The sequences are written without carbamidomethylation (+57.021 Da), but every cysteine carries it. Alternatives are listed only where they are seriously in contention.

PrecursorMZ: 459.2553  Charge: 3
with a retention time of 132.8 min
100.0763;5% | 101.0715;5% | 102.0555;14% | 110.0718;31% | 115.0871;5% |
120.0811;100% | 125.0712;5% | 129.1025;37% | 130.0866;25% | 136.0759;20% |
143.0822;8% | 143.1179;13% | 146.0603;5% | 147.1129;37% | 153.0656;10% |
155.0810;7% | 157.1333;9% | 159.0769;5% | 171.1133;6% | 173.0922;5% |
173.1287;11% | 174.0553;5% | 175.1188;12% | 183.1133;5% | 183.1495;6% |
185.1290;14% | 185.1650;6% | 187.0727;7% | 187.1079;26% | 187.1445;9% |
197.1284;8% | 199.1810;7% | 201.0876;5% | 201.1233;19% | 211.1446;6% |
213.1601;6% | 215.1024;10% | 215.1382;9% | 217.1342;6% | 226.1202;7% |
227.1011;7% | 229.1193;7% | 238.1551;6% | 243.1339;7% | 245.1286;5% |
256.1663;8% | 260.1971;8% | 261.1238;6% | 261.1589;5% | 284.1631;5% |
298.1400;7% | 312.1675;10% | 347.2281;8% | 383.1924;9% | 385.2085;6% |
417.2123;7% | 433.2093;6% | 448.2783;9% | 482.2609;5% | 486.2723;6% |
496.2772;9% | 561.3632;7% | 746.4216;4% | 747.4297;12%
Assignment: LAAEPFGELTSLK
ID confidence: 99%
Modifications: none
Elemental formula: C63H102N14O20
Theoretical neutral mass: 1374.7395 Da
Precursor mass error: +3.3 ppm
Backbone bonds with an ion: 10 of 12
Measured neutral mass: 1374.744 Da
Matched peaks:
E immonium: 102.0555
F immonium: 120.0811
y1-H2O: 129.1025
y1-NH3: 130.0866
y1: 147.1129
a2: 157.1333
b2: 185.1290
b3-H2O: 238.1551
b3: 256.1663
y2: 260.1971
internal-AEP: 298.1400
y3: 347.2281
b4: 385.2085
y4: 448.2783
b5: 482.2609
y9(2+): 496.2772
y5: 561.3632
y7: 747.4297

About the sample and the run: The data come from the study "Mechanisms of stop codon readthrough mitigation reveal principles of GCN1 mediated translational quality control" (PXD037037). The study covers Caenorhabditis elegans and Homo sapiens. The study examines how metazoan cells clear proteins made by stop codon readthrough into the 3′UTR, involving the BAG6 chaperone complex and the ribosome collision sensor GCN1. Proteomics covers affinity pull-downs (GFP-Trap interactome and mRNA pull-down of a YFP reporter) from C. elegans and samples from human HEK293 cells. The proteins were cleaved with trypsin. Setup: Q Exactive HF, HCD.